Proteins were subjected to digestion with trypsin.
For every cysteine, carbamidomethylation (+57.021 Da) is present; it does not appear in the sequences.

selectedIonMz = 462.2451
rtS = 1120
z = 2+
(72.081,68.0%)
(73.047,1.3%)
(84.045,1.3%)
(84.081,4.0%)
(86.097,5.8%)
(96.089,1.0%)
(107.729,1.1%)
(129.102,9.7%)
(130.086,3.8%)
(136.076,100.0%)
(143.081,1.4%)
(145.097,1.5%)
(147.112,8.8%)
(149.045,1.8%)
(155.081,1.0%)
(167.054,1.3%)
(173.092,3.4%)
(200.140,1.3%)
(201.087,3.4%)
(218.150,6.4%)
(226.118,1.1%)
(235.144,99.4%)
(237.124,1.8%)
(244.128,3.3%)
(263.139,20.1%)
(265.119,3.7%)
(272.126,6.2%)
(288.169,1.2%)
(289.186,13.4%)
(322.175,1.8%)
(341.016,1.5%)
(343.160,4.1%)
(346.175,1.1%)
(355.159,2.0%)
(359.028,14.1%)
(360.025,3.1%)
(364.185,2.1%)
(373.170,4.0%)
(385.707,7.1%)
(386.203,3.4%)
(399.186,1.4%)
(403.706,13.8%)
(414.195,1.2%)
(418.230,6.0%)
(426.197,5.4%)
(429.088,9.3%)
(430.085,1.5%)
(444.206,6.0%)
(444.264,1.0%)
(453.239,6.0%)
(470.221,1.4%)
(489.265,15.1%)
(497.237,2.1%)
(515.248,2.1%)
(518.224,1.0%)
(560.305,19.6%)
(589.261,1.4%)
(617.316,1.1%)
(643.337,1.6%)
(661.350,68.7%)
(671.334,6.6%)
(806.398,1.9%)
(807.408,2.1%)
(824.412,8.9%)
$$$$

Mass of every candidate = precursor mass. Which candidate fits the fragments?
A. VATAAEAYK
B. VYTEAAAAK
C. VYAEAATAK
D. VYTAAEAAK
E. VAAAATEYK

Answer D: VYTAAEAAK. b and y ions matched in the spectrum: 2 for A, 8 for B, 5 for C, 10 for D and 2 for E.

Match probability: 0.99
Fragment matches: 136.076: imm. Y, 235.144: a2, 661.350: y7, 72.081: imm. V, 263.139: b2, 560.305: y6, 489.265: y5, 403.706: y8-H2O 2+, 289.186: y3, 129.102: y1-H2O, 824.412: y8, 147.112: y1, 218.150: y2, 272.126: int. AAE, 453.239: p-H2O 2+, 418.230: y4, 343.160: int. AAEA, 373.170: int. TAAE, 84.081: imm. K-NH3, 130.086: y1-NH3, 265.119: int. YT, 173.092: int. TA, 201.087: int. AE, 244.128: int. TAA, 364.185: b3, 806.398: y8-H2O, 322.175: y7-H2O 2+, 237.124: int. YT-CO, 643.337: y7-H2O, 145.097: int. TA-CO, 143.081: int. AA, 84.045: imm. E-H2O, 200.140: y2-H2O, 346.175: b3-H2O, 226.118: int. TAA-H2O, 155.081: int. TA-H2O